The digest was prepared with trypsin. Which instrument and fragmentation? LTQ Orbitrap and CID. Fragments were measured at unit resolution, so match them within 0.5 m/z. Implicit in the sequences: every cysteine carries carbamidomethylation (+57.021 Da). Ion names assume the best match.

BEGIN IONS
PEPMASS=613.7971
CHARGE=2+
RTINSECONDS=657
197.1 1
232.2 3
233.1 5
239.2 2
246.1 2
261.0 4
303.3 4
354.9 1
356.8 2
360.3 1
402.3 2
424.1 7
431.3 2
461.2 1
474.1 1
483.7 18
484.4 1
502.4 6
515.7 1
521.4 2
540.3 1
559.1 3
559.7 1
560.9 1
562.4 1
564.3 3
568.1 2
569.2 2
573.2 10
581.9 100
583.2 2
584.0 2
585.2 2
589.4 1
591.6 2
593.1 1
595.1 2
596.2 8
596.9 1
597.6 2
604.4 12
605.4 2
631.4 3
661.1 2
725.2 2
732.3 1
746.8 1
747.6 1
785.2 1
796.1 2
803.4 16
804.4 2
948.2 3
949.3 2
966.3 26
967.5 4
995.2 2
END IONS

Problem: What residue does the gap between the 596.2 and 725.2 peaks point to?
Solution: The residue matching the gap of 129.0 is glutamate (E), residue mass 129.0.

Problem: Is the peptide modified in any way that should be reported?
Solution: Yes. Present: oxidation on M1.

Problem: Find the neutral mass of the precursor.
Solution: Take the m/z, subtract 1.00728, multiply what remains by 2, and you get 1225.580 Da.

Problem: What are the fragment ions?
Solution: 232.2: y2, 303.3: y3, 431.3: y4, 502.4: y5, 631.4: y6, 803.4: y8, 966.3: y9, 483.7: y9++, 261.0: b2, 424.1: b3, 596.2: b5, 725.2: b6, 233.1: a2, 604.4: p-H2O++, 804.4: y8 13C

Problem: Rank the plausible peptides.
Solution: M(ox)IYGDEAKAGR
P(correct): 0.99
Lower-ranked matches: none found